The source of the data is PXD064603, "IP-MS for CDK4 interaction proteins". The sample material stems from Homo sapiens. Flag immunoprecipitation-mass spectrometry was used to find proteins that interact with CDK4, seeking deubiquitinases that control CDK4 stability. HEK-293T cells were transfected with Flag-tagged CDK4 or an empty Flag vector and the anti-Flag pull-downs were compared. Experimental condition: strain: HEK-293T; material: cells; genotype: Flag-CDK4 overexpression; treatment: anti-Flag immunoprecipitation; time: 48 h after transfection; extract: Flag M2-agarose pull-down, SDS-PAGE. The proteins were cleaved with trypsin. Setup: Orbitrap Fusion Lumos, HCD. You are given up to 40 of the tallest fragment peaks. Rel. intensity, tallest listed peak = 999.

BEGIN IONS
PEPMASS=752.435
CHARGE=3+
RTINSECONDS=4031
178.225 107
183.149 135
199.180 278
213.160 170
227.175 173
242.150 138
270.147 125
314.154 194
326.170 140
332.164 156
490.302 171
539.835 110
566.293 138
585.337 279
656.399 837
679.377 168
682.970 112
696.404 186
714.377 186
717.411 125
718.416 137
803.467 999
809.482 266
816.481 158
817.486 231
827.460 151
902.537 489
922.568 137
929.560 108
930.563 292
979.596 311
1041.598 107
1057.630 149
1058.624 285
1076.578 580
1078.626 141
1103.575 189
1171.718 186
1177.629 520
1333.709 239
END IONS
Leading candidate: LINGGIAGLIGVTC(+71.04)VFPIDLAK
ID confidence: 0.40
Runners-up: -
Neutral mass: 2254.283 Da
Fragment assignments: 656.399 is y6, 803.467 is y7, 902.537 is y8, 1076.578 is y9, 1177.629 is y10, 1333.709 is y12, 227.175 is b2, 696.404 is b8, 809.482 is b9, 922.568 is b10, 979.596 is b11, 679.377 is b8-NH3, 199.180 is a2, 242.150 is int(GIA), 326.170 is int(PID)